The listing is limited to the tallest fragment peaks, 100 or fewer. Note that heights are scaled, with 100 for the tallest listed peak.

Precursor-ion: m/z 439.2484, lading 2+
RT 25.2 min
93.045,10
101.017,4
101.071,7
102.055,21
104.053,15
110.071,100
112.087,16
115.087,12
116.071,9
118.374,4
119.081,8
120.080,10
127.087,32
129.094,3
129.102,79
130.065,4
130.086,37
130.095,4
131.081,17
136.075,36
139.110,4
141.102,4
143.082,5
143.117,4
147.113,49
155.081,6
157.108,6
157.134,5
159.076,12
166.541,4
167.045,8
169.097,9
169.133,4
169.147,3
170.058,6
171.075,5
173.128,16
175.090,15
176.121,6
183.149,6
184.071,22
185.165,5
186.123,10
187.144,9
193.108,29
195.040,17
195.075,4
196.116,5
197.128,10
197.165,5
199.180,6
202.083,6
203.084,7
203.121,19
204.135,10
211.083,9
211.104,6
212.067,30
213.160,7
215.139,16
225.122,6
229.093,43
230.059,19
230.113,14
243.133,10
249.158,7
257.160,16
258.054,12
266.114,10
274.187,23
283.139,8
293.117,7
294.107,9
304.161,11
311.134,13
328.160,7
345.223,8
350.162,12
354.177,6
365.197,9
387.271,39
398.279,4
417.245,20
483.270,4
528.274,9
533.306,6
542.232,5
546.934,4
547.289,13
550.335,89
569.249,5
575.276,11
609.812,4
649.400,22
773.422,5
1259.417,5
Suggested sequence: NNVYIVR
Match confidence: 0.95
Competing matches: n/a
Mass error: +0.6 ppm
Intensity explained: 27%
Bonds covered: 4 of 6
Source protein: Probable cell division protein WhiA (whiA, A0A0B6AKU9)
Position in protein: 82-88
Taxon: Priestia megaterium
Residues whose order the peaks leave open: V6-R7
Peak labels: 274.187 (y2), 387.271 (y3), 550.335 (y4), 649.400 (y5), 229.093 (b2), 328.160 (b3), 157.108 (y1-H2O), 257.160 (y2-NH3), 533.306 (y4-NH3), 211.083 (b2-H2O), 212.067 (b2-NH3), 311.134 (b3-NH3), 112.087 (imm(R-NH3)), 136.075 (imm(Y))

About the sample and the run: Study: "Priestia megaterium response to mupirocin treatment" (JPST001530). Material from Priestia megaterium NBRC 15308 = ATCC 14581 was analysed. Sample conditions: strain: NBRC 15308 (ATCC 14581). Proteolysis: trypsin. The mass spectrometer used for acquisition was Q Exactive.